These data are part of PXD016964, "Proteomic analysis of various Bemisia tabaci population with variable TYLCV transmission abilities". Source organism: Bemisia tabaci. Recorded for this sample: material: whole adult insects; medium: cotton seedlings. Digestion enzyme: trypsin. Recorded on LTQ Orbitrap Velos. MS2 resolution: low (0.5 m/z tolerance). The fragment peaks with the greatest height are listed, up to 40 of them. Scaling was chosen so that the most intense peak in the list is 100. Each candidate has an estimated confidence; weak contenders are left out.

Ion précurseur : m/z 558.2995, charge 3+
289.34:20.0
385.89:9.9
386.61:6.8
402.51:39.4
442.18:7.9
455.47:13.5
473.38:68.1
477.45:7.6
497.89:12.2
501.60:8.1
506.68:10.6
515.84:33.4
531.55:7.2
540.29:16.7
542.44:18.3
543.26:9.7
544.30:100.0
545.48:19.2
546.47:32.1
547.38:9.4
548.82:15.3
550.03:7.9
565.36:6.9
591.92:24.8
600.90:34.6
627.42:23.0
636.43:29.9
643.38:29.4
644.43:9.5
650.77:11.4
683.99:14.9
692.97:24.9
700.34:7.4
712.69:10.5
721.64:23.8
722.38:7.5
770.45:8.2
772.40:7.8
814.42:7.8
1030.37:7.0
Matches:
1. EKALTAAESEVAALNR (very strong, 99%)
Mods: none
Elemental formula: C70H121N21O26
Precursor error: -1.5 ppm
Explained intensity: 66%
Bond coverage: 7 of 15
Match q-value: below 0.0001
Matched peaks: y2 (289.34), y3 (402.51), y4 (473.38), y5 (544.30), y6 (643.38), y7²⁺ (386.61), b8 (814.42), b10 (1030.37), b10²⁺ (515.84), b11²⁺ (565.36), b12²⁺ (600.90), b13²⁺ (636.43), b14²⁺ (692.97), b12-H2O²⁺ (591.92), b13-H2O²⁺ (627.42), b14-H2O²⁺ (683.99), y5 isotope (545.48), y6 isotope (644.43)